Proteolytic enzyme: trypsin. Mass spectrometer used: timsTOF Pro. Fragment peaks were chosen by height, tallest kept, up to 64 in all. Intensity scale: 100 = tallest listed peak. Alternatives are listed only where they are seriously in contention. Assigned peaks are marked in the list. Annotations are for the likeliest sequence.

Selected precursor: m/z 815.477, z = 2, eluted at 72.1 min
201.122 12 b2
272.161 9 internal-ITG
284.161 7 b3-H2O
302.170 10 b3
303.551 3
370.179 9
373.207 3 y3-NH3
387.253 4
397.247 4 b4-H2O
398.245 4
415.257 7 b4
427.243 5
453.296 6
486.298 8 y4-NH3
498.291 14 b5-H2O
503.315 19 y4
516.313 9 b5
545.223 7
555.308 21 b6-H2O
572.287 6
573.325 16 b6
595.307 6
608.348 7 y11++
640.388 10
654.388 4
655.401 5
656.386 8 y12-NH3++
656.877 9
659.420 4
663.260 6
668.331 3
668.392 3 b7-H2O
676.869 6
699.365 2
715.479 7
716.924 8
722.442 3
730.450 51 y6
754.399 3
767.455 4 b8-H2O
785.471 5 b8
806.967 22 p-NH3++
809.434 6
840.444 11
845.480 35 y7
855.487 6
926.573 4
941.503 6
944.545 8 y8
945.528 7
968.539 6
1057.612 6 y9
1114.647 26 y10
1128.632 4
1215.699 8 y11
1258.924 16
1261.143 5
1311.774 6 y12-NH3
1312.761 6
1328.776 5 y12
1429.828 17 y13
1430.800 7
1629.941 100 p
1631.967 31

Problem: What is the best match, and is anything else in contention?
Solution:
  SITITGLVN(+0.98)NILDKK	highly likely

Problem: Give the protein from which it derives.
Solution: Iron complex outermembrane recepter protein (SAMN05444388_101342, A0A1M5GBK5), residues 672 to 686.

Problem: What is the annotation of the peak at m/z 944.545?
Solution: It is y8 at m/z 944.545: the last 8 residues (VNNILDKK), charge 1+.